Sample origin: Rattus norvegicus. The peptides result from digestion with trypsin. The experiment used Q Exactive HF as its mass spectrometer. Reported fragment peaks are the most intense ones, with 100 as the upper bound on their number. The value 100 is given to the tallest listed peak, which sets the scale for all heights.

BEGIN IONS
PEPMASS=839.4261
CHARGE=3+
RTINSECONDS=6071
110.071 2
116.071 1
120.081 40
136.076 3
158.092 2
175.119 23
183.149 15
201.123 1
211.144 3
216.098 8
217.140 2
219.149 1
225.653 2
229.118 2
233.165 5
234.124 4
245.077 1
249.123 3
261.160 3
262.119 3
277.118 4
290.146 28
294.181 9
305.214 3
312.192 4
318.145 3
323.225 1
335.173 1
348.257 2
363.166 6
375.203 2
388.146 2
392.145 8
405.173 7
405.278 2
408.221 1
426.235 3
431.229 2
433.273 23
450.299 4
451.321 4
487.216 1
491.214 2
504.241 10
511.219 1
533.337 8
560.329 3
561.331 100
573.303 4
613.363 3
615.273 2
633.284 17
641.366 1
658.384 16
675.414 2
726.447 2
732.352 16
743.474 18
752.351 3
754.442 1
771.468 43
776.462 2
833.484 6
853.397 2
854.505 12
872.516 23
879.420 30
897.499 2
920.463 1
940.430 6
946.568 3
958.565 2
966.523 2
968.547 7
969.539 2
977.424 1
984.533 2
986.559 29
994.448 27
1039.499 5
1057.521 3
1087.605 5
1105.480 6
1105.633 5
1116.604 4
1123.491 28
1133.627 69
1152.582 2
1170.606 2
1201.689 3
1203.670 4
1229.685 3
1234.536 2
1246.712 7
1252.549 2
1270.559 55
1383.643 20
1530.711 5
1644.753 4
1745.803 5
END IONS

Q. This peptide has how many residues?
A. Residues: 18.

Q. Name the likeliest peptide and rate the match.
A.
  (+304.21)-QQPITNFLFEDFVEVDDR, 0.99

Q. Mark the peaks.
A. imm. F = 120.08, y1-NH3 = 158.09, y1 = 175.12, internal PI-CO = 183.15, internal VE-CO = 201.12, internal PI = 211.14, internal TN = 216.10, internal VE = 229.12, internal FL-CO = 233.17, internal NF-CO = 234.12, internal ED = 245.08, internal FE-CO = 249.12, internal FL = 261.16, internal NF = 262.12, internal FE = 277.12, y2 = 290.15, internal PIT-H2O = 294.18, tag ion = 305.21, internal PIT = 312.19, internal TNF = 363.17, internal NFL = 375.20, y3-NH3 = 388.15, internal FED = 392.15, y3 = 405.17, a1 = 405.28, internal PITN = 426.24, b1 = 433.27, y4-NH3 = 487.22, internal EDFV = 491.21, y4 = 504.24, a2 = 533.34, b2 = 561.33, internal PITNF = 573.30, y5-H2O = 615.27, y5 = 633.28, b3 = 658.38, y6 = 732.35, a4 = 743.47, b4-NH3 = 754.44, b4 = 771.47, b5-H2O = 854.51, b5 = 872.52, y7 = 879.42, a6 = 958.57, b6-H2O = 968.55, b6-NH3 = 969.54, y8-NH3 = 977.42, b6 = 986.56, y8 = 994.45, y9-H2O = 1105.48, a7 = 1105.63, b7-NH3 = 1116.60, y9 = 1123.49, b7 = 1133.63, b8-NH3 = 1229.69, b8 = 1246.71, y10-H2O = 1252.55, y10 = 1270.56, y11 = 1383.64, y12 = 1530.71, y13 = 1644.75, y14 = 1745.80
Further peaks fit a co-eluting peptide: (+304.21)-LAWTGIQEYLVSTGFNQMR/3 at m/z 840.11, with b3 = 675.41, y6 = 752.35, b4 = 776.46, b5 = 833.48, y7 = 853.40, y8 = 940.43, b6 = 946.57, y9 = 1039.50, y10 = 1152.58, b8 = 1203.67